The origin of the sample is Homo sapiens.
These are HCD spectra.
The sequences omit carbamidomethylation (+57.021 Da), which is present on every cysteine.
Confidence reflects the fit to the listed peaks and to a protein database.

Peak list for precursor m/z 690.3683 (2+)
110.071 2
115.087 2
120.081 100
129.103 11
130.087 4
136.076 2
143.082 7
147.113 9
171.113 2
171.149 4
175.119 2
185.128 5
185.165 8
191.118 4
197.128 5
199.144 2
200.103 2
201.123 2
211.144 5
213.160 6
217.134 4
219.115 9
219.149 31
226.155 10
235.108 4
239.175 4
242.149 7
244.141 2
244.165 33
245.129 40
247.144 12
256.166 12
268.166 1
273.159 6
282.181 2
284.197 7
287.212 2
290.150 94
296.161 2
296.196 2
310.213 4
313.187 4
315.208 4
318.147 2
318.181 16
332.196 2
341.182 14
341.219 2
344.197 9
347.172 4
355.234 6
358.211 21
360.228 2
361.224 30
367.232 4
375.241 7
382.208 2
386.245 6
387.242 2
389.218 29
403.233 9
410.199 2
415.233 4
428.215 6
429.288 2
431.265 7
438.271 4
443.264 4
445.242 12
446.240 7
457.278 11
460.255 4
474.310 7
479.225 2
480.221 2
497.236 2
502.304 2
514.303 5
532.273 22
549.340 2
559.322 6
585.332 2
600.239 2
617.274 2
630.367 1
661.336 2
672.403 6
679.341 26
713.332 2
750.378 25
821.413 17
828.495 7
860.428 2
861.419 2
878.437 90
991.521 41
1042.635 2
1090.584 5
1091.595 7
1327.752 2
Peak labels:
  147.113 y1
  244.165 y2
  358.211 y3
  445.242 y4
  532.273 y5
  679.341 y6
  750.378 y7
  821.413 y8
  878.437 y9
  991.521 y10
  1090.584 y11
  143.082 b2
  290.150 b3
  389.218 b4
  502.304 b5
  559.322 b6
  630.367 b7
  129.103 y1-18
  130.087 y1-17
  226.155 y2-18
  341.182 y3-17
  428.215 y4-17
  661.336 y6-18
  860.428 y9-18
  115.087 a2
  361.224 a4
  474.310 a5
  171.113 int(LG)
  185.165 int(VL-28)
  191.118 int(AF-28)
  200.103 int(GAA)
  213.160 int(VL)
  219.115 int(AF)
  219.149 int(FV-28)
  235.108 int(FS)
  242.149 int(LGA)
  247.144 int(FV)
  313.187 int(LGAA)
  318.181 int(AFV)
  341.219 int(VLGA)
  347.172 int(GAAF)
  360.228 int(FVL)
  431.265 int(AFVL)
  120.081 imm F
  1091.595 y11 M+1
Match: AAFVLGAAFSSNPK
Chance of being right: 0.99
Next best: none close
Calculated monoisotopic mass: 1378.7245 Da
Precursor mass error: -1.8 ppm
Protein: Nucleotide exchange factor SIL1 (SIL1, Q9H173)
Residues: 246-259
Taxon: Homo sapiens
Precursor neutral mass: 1378.722 Da
Residues whose order the peaks leave open: none